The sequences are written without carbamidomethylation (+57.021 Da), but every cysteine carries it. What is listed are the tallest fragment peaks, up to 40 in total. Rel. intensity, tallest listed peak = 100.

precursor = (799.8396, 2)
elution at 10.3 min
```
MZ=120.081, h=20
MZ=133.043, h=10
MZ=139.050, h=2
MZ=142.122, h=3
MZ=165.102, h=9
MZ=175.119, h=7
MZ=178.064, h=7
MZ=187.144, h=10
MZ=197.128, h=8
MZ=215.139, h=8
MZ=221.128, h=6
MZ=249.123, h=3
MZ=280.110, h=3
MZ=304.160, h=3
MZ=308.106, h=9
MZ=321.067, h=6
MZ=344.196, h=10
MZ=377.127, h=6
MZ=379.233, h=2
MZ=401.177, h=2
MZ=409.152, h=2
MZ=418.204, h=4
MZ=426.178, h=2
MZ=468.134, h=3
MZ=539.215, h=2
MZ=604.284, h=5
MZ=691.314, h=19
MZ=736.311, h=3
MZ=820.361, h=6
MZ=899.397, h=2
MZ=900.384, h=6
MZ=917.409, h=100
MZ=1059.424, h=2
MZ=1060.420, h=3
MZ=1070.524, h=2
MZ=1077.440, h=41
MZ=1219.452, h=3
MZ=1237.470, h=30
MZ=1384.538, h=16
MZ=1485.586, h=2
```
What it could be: {"ITFCCPESWNER": "almost certain, 99%"}
Modifications: only the fixed ones
Calculated monoisotopic mass: 1597.6653 Da
Error: -0.4 ppm
Bonds covered: 11 of 11
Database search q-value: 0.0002
Neutral mass: 1597.665 Da
Peak assignments: 175.119 = y1; 304.160 = y2; 418.204 = y3; 604.284 = y4; 691.314 = y5; 820.361 = y6; 917.409 = y7; 1077.440 = y8; 1237.470 = y9; 1384.538 = y10; 1485.586 = y11; 215.139 = b2; 401.177 = y3-NH3; 899.397 = y7-H2O; 900.384 = y7-NH3; 1059.424 = y8-H2O; 1060.420 = y8-NH3; 1219.452 = y9-H2O; 197.128 = b2-H2O; 344.196 = b3-H2O; 187.144 = a2; 221.128 = internal-TF-CO; 249.123 = internal-TF; 280.110 = internal-FC-CO; 308.106 = internal-FC; 321.067 = internal-CC; 409.152 = internal-TFC; 468.134 = internal-FCC; 120.081 = F immonium; 133.043 = C(cam) immonium

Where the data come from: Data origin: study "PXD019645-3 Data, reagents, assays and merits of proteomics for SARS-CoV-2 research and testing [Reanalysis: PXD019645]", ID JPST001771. Recorded for this sample: material: cells. Protease used: trypsin. Measurements were performed with Orbitrap Fusion Lumos as the instrument.